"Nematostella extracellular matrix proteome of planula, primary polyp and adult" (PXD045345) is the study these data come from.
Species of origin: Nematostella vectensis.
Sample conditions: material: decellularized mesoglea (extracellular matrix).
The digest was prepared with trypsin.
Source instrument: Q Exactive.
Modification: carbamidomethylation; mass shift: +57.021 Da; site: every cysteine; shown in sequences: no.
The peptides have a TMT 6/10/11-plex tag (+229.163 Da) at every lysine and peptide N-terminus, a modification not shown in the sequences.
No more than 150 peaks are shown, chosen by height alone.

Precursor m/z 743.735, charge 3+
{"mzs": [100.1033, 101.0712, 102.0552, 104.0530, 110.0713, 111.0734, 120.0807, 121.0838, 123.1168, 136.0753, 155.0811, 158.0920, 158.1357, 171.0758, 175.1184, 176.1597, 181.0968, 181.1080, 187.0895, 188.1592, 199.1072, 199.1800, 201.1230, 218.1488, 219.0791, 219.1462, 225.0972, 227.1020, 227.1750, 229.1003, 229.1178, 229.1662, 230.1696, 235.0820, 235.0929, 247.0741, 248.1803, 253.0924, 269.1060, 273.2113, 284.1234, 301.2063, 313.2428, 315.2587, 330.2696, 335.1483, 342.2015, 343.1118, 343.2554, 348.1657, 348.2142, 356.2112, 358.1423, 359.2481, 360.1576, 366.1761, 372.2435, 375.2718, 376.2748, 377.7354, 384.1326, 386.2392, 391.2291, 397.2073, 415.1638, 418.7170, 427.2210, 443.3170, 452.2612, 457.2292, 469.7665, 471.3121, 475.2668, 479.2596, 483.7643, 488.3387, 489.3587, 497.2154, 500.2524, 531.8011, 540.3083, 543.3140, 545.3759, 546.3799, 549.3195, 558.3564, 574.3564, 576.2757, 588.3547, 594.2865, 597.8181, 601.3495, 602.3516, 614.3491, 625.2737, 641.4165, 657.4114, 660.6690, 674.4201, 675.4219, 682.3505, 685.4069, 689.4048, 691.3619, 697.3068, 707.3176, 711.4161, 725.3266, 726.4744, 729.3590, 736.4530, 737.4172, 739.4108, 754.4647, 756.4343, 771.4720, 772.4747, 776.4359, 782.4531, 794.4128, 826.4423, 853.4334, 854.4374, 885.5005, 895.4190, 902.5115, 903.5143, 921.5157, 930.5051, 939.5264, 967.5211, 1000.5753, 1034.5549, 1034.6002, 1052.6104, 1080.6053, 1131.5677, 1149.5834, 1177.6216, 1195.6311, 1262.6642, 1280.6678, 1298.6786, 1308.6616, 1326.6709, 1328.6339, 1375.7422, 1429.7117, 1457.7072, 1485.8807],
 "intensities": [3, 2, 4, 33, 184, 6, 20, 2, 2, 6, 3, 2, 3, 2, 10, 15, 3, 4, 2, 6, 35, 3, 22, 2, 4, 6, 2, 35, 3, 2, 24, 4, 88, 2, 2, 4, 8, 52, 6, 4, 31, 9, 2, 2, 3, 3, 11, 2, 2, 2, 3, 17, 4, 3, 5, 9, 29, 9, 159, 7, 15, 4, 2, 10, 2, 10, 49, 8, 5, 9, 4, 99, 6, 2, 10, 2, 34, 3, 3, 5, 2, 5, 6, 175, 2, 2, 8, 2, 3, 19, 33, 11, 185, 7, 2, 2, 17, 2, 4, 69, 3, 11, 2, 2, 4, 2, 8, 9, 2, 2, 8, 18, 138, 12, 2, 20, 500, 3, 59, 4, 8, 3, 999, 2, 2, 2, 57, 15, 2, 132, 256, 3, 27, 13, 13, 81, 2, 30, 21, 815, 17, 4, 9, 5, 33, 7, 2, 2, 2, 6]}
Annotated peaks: y1 (376.27); y2 (489.36); y3 (546.38); y4 (675.42); y5 (772.47); y6 (903.51); y6 2+ (452.26); y7 (1034.55); y8 (1149.58); y9 (1262.66); y10 (1375.74); b1 (301.21); b2 (372.24); b3 (471.31); b4 (602.35); b5 (739.41); b6 (854.44); b7 (967.52); b8 (1080.61); b9 (1195.63); b10 (1326.67); b11 (1457.71); b11 2+ (729.36); y1-NH3 (359.25); y4-H2O (657.41); y5-H2O (754.46); y5-H2O 2+ (377.74); y6-H2O (885.50); y8-H2O (1131.57); b6-H2O 2+ (418.72); b8-H2O 2+ (531.80); b9-H2O (1177.62); b10-H2O (1308.66); a1 (273.21); a3 (443.32); a4 (574.36); a5 (711.42); a6 (826.44); a7 (939.53); a8 (1052.61); a10 (1298.68); a11 (1429.71); int. PE-CO (199.11); int. IL-CO (199.18); int. DI-CO (201.12); int. DM-CO (219.08); int. HD-CO (225.10); int. PE (227.10); int. IL (227.18); int. MP (229.10); int. DI (229.12); int. DM (247.07); int. HD (253.09); int. MH (269.11); int. PEG (284.12); int. DIL (342.20); int. MPE (358.14); int. LDM (360.16); int. HDI (366.18); int. MHD (384.13); int. PEGI (397.21); int. MPEG (415.16); int. DILD (457.23); int. HDIL (479.26); int. MHDI (497.22); imm(E) (102.06); imm(M) (104.05); imm(H) (110.07); whole tag (230.17); imm(H) M+1 (111.07)
Match: AAVMHDILDMMPEGIK
Probability correct: 0.99
Next best: none in contention
Modifications: only the fixed ones | Share of listed intensity explained: 89% | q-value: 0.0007 | Protein match: MPN domain-containing protein (NEMVEDRAFT_v1g185061, A7S335) | Location: 626-641 | Order not shown by the fragments: none